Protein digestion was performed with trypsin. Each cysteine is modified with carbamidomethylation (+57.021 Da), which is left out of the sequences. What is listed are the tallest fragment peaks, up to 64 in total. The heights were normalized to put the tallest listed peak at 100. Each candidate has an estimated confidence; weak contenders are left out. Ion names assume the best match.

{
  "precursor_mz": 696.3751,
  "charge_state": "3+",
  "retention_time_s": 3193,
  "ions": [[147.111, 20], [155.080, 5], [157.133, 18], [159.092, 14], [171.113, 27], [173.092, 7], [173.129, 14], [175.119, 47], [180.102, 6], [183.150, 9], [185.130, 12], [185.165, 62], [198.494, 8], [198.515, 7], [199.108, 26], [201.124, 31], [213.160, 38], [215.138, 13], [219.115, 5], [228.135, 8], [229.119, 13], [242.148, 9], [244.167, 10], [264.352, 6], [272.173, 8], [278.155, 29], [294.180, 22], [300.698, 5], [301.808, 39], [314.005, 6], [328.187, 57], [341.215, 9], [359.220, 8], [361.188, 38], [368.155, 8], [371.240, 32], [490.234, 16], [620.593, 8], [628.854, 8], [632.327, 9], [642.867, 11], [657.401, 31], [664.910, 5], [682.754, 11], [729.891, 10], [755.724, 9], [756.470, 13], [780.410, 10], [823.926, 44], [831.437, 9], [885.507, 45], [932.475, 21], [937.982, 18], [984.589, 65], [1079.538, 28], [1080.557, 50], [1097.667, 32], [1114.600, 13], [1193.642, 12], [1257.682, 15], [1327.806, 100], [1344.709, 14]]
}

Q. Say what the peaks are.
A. {"y1 +R": 175.119, "y3 +PV": 371.240, "y6 +SAK": 657.401, "y7 +V": 756.470, "y8 +E": 885.507, "y9 +V": 984.589, "y10 +I": 1097.667, "y11 +C": 1257.682, "y12 +S": 1344.709, "y13^2 +N": 729.891, "y14^2 +T": 780.410, "y15^2 +S": 823.926, "y17^2 +DI": 937.982, "b2 +VL": 213.160, "b3 +D": 328.187, "a2": 185.165, "int. IS-28": 173.129, "int. IS": 201.124, "int. LD": 229.119}

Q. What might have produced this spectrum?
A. VLDISTNSCIVEVSAKPVR
Estimated confidence: confident

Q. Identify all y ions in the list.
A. y1, y3, y6, y7, y8, y9, y10, y11, y12, y13, y14, y15 and y17.

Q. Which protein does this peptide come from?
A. ACT domain-containing protein (SMACR_02388, A0A8S8ZRP7), residues 247 to 265.

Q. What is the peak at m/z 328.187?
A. At m/z 328.187 the ion is b3, which denotes the first 3 residues (VLD), charge 1+.

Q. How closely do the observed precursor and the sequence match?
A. Against the calculated m/z of 696.3770, the error is -2.8 ppm.